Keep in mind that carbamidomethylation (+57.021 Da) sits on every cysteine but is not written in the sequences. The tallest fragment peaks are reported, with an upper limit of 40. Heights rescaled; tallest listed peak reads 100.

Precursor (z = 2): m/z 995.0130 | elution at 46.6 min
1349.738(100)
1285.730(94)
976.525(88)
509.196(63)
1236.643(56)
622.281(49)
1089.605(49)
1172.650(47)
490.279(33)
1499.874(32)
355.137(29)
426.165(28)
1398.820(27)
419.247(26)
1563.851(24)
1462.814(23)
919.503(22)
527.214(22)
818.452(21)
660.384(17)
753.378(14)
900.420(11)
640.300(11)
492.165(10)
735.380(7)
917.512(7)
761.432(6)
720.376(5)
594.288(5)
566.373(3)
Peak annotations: 419.247 -> y3, 490.279 -> y4, 660.384 -> y6, 761.432 -> y7, 818.452 -> y8, 919.503 -> y9, 976.525 -> y10, 1089.605 -> y11, 1236.643 -> y12, 1349.738 -> y13, 1462.814 -> y14, 1563.851 -> y15, 426.165 -> b4, 527.214 -> b5, 640.300 -> b6, 753.378 -> b7, 900.420 -> b8, 1172.650 -> y12-CH4SO, 1285.730 -> y13-CH4SO, 1398.820 -> y14-CH4SO, 509.196 -> b5-H2O, 622.281 -> b6-H2O, 735.380 -> b7-H2O
Proposed peptide: (fo)-DPNATIIM(ox)LGTGTGIAPFR [65%] or another sequence or form [35%]

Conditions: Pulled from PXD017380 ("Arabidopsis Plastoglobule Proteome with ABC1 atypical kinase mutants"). Derived from Arabidopsis thaliana. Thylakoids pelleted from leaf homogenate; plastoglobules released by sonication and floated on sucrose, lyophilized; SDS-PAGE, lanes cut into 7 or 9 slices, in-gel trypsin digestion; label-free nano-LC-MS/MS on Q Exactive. Sample conditions: strain: Col-0; time: 2.5 weeks growth; medium: soil, 16 hour photoperiod. Digestion enzyme: trypsin. MS used: Q Exactive.